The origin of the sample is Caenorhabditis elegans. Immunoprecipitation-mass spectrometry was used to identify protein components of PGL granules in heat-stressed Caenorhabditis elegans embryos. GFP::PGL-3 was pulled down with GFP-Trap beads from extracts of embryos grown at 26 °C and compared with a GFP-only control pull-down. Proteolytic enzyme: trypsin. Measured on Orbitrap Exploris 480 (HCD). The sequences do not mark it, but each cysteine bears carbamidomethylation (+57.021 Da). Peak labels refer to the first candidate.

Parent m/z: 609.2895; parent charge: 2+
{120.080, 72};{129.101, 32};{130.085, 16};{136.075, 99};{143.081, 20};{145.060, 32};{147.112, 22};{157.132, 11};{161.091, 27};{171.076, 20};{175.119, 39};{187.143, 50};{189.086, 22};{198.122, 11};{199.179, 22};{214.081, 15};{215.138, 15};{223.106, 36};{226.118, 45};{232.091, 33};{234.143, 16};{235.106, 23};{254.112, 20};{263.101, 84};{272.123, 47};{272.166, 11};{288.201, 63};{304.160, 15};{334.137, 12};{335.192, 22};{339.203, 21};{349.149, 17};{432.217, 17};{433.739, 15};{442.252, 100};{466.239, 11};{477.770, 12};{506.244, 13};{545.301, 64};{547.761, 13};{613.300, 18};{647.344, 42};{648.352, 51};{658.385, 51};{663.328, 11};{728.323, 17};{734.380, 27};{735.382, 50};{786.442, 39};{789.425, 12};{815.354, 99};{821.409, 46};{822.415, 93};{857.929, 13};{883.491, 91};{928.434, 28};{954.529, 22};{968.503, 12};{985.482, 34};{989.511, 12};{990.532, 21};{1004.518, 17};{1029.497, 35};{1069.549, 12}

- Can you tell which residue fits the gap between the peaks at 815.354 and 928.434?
  A gap of 113.080 fits leucine or isoleucine (L/I), residue mass 113.084.

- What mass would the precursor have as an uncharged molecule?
  1216.564 Da, where the mass equals 2 times (m/z − 1.00728).

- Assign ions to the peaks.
  y1 +K 147.112, y2 +S 234.143, y3 +T 335.192, y4 +M 466.239, y5 +F 613.300, y6 +D 728.323, y7 +S 815.354, y8 +L 928.434, y9 +T 1029.497, b2 +ST 189.086, y1-H2O 129.101, y1-NH3 130.085, y9-H2O^2 506.244, b2-H2O 171.076, b3-H2O 272.123, a2 161.091, imm. F 120.080

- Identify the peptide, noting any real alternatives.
  1. STTLSDFMTSK (high, 99%)

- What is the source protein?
  MMS19 nucleotide excision repair protein (mms-19, O76384), residues 26 to 36.